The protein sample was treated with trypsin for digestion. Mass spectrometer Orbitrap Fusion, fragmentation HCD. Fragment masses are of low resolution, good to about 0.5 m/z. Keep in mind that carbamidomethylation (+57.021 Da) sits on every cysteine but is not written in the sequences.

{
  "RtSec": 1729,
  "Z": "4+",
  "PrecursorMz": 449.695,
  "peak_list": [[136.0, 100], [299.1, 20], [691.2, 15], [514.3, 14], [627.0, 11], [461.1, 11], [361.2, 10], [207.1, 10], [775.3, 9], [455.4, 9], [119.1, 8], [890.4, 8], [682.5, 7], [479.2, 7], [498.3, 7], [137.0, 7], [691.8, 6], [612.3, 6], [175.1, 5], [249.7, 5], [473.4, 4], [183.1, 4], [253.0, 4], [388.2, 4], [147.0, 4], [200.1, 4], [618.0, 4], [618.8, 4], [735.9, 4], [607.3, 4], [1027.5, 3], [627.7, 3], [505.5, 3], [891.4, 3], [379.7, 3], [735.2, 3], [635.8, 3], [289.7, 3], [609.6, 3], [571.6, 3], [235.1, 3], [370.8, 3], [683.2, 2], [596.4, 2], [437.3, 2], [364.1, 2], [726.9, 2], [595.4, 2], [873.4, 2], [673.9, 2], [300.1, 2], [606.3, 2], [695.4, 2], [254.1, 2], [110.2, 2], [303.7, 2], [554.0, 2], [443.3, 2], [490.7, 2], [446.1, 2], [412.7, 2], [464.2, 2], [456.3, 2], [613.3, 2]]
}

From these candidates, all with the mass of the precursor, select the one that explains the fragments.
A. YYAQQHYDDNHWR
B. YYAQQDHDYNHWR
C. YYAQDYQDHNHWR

B, YYAQQDHDYNHWR. Matches among the b and y ions: 12 for A, 16 for B and 9 for C.

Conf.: almost certain
Peak assignments:
136.0,Imm-Y
175.1,y1+
249.7,y3++
299.1,a2+
361.2,y2+
388.2,y5++
498.3,y3+
514.3,y7++
612.3,y4+
613.3,y4+ iso1
627.0,y9-H2O++
635.8,y9++
691.2,y10-H2O++ or y10-NH3++
775.3,y5+
873.4,y6-NH3+
890.4,y6+
891.4,y6+ iso1
1027.5,y7+